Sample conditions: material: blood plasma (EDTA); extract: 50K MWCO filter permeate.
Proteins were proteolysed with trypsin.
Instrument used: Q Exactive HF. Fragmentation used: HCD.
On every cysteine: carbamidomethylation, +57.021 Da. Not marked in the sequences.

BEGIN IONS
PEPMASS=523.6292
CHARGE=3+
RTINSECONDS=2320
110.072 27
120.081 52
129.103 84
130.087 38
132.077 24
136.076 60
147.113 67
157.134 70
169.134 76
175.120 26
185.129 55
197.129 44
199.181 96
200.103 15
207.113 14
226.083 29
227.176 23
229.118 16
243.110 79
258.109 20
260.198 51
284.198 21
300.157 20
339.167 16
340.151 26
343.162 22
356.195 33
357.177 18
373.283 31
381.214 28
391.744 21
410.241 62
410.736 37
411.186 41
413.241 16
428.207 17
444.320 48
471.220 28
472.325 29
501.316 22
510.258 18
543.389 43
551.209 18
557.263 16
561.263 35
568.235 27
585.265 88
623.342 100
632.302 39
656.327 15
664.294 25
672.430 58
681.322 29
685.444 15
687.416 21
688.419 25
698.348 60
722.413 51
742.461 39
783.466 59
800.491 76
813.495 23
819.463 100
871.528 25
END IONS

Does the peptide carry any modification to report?
None to report.

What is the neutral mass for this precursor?
It is 1567.866 Da, since (m/z − 1.00728) × 3 gives that value.

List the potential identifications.
NQLDNLAQEVALLK
Estimated probability: 0.99

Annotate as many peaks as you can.
y1-H2O 129.103; y1-NH3 130.087; y1 147.113; b2-NH3 226.083; b2 243.110; y2 260.198; int(VAL) 284.198; int(EVA) 300.157; b3-NH3 339.167; int(LDN) 343.162; b3 356.195; int(QLD) 357.177; y3 373.283; y7-H2O++ 391.744; int(EVAL) 413.241; y4 444.320; b4 471.220; y5 543.389; b5-NH3 568.235; b5 585.265; y6 672.430; b6-NH3 681.322; b6 698.348; y7-NH3 783.466; y7 800.491; y8 871.528

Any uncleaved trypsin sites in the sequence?
None present.